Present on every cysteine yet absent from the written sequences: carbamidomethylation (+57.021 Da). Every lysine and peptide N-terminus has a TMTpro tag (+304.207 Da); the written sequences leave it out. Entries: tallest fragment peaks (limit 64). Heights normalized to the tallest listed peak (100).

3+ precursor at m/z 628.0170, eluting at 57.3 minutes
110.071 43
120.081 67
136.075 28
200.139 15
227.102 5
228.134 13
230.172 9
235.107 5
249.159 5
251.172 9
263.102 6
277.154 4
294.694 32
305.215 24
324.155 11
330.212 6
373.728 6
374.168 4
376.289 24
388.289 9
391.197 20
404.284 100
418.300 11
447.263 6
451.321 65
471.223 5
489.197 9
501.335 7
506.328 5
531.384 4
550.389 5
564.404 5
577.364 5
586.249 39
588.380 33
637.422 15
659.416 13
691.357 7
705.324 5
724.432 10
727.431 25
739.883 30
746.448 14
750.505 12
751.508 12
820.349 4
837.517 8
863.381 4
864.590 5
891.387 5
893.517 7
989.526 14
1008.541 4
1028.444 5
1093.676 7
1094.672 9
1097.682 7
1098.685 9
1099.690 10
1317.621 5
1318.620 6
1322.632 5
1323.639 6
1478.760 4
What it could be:
1. VPPEFDFSAHK (confidence 99%)
Mods: only the fixed ones | Chemical formula: C76[13C]14H134N16[15N]4O23 | Matched intensity: 67% | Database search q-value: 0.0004 | Protein match: N-alpha-acetyltransferase 35, NatC auxiliary subunit (NAA35, Q5VZE5) | Position in protein: 707-717 | Protein's organism: Homo sapiens | Stretches of unproven order: P3-E4
Labelled peaks:
- 451.32: y1
- 588.38: y2
- 294.69: y2^2
- 659.42: y3
- 330.21: y3^2
- 746.45: y4
- 373.73: y4^2
- 893.52: y5
- 447.26: y5^2
- 1008.54: y6
- 691.36: y9^2
- 1478.76: y10
- 739.88: y10^2
- 404.28: b1
- 501.34: b2
- 727.43: b4
- 989.53: b6
- 376.29: a1
- 227.10: internal-PE
- 235.11: internal-FS
- 263.10: internal-FD
- 324.16: internal-PPE
- 374.17: internal-PEF
- 471.22: internal-PPEF
- 489.20: internal-PEFD
- 586.25: internal-PPEFD
- 110.07: imm(H)
- 120.08: imm(F)
- 305.22: tag ion

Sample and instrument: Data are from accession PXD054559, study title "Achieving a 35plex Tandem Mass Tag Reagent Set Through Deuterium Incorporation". The material is from Homo sapiens. Sample conditions: material: cells. Proteolysis was carried out with trypsin. Fragmentation type: HCD.